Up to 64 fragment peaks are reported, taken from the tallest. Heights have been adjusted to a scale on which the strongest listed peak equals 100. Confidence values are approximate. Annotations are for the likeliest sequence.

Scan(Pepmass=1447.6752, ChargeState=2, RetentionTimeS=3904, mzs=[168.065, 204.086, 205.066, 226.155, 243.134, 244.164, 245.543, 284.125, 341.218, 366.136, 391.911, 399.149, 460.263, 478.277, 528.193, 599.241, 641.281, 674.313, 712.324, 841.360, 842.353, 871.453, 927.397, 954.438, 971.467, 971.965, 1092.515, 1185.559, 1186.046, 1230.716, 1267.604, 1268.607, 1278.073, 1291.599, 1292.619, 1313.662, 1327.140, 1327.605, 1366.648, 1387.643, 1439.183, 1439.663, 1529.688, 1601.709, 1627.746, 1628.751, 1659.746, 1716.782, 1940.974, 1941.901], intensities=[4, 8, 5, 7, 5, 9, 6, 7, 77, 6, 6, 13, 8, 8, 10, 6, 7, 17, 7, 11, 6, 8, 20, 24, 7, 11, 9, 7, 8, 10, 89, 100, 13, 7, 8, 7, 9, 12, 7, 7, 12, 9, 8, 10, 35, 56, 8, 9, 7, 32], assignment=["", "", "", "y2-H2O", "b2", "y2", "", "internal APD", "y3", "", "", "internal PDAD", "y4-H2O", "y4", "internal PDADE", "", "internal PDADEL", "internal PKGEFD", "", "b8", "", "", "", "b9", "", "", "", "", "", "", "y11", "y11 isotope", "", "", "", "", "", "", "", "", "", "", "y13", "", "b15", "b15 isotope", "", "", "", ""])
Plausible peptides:
* LEAPDADELPKGEFDPGQDTYQHPPK: good
Modified residues: none
Elemental formula: C128H188N32O45
Intensity explained: 63%
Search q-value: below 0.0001
From protein: Aconitate hydratase, mitochondrial (ACO2, Q99798)
Location: 524-549
Organism: Homo sapiens
Precursor neutral mass: 2893.336 Da
Stretches of unproven order: L1-E2, A3-E8, P10-E13, F14-D15, P16-Q22, P25-K26

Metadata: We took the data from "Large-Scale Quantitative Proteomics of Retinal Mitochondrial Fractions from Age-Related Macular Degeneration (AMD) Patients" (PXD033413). The sample was obtained from Homo sapiens. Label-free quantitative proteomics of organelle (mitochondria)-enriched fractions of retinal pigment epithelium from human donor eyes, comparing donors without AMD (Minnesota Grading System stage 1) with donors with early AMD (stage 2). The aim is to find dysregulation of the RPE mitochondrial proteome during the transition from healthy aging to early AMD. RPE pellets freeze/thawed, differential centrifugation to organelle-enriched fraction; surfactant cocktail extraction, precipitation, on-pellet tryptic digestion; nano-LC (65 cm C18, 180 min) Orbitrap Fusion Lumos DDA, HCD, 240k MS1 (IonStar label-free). The sample: material: retinal pigment epithelium, organelle-enriched fraction; clinical group: early AMD (Minnesota Grading System stage 2). Enzyme used for proteolysis: trypsin. Mass spectrometer used: Orbitrap Fusion Lumos.